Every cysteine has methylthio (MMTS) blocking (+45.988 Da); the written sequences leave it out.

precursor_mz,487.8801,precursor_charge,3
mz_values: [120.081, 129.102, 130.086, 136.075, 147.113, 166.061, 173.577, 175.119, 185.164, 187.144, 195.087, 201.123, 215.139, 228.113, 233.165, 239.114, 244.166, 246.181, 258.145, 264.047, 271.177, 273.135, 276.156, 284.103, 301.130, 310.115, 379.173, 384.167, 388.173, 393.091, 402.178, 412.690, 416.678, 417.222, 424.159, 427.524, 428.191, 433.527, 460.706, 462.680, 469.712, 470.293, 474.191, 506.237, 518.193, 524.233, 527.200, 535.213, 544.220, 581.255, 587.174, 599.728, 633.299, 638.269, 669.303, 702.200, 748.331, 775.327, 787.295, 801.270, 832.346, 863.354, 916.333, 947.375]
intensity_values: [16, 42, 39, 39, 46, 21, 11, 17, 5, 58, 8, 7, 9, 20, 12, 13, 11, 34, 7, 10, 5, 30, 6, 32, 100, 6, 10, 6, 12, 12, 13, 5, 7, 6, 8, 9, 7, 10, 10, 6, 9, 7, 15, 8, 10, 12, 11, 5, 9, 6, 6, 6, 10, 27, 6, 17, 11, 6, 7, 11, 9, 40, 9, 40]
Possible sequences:
1. YHTIN(deam)GHNCEVK, confident
PTMs: deamidation on N5
Formula: C61H92N18O20S2
Calculated monoisotopic mass: 1460.6177 Da
Precursor error: +0.5 ppm
Explained intensity: 62%
Cleavages seen: 10 of 11
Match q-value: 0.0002
Precursor neutral mass: 1460.618 Da
Identified fragments:
- y1, 147.113
- y2, 246.181
- y5, 638.269
- y6, 775.327
- y7, 832.346
- y7²⁺, 416.678
- y8, 947.375
- y8²⁺, 474.191
- y10²⁺, 581.255
- y11³⁺, 433.527
- b2, 301.130
- b3, 402.178
- b7²⁺, 412.690
- b8²⁺, 469.712
- y1-H2O, 129.102
- y1-NH3, 130.086
- b3-H2O, 384.167
- b6-H2O, 669.303
- b8-H2O²⁺, 460.706
- b9-H2O²⁺, 535.213
- b10-H2O²⁺, 599.728
- a2, 273.135
- internal TI-CO, 187.144
- internal GH, 195.087
- internal TI, 215.139
- internal HT, 239.114
- internal NC, 264.047
- internal N(deam)GH, 310.115
- internal NCE, 393.091
- internal N(deam)GHN, 424.159
- Y immonium, 136.075

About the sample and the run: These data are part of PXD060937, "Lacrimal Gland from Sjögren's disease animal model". The sample was taken from Mus musculus. Experimental condition: material: lacrimal gland; strain: NOR/LtJ (NOD-derived); health: Sjögren's disease model (dry eye); time: 38 weeks of age; extract: urea lysate, S-Trap tryptic digest. Protease used: trypsin. Spectra were acquired by HCD fragmentation; the instrument was Orbitrap Fusion ETD.